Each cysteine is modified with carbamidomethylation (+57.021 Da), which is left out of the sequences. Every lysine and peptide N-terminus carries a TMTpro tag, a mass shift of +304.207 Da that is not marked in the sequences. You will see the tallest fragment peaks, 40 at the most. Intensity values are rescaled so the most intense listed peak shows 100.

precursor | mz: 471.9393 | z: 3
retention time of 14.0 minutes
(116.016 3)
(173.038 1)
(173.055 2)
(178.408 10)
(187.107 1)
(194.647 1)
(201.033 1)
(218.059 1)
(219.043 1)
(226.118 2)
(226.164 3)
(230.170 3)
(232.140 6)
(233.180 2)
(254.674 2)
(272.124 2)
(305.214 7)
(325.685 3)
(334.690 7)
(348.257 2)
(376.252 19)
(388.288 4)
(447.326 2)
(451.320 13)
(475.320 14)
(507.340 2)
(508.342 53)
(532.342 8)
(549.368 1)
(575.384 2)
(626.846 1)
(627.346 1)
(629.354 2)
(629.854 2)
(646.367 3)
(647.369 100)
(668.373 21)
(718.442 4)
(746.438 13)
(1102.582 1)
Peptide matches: {"AVGDVCGK": "high"}
Molecular formula: C48[13C]14H106N12[15N]4O18S; Calculated monoisotopic mass: 1412.7943 Da; Error: +1.3 ppm; Cleavages seen: 7 of 7; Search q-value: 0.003; Protein: Glutathione reductase, mitochondrial (GSR, P00390); Residues: 372-379; Protein's organism: Homo sapiens; Observed mass: 1412.796 Da; Termini: one end was not made by the enzyme
Peaks accounted for:
647.369: b4
508.342: y2
668.373: y3
376.252: b1
475.320: b2
451.320: y1
746.438: b5
532.342: b3
305.214: tag ion
334.690: y3++
718.442: a5
226.164: y1++
348.257: a1
173.055: int GD
272.124: int VGD
254.674: y2++
447.326: a2
629.354: b4-H2O
218.059: int CG

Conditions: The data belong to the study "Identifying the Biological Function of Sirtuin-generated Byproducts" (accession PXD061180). The sample analysed here came from Homo sapiens. Sample conditions: strain: HCT116; material: cell lysate; extract: soluble fraction after 48-58 °C heat gradient; multiplexed treatments: water control, O-acetyl-ADP-ribose, ADP-ribose, nicotinamide, NAD, AMP (1 mM each). Proteins were subjected to digestion with trypsin. Setup: Orbitrap Fusion Lumos, HCD.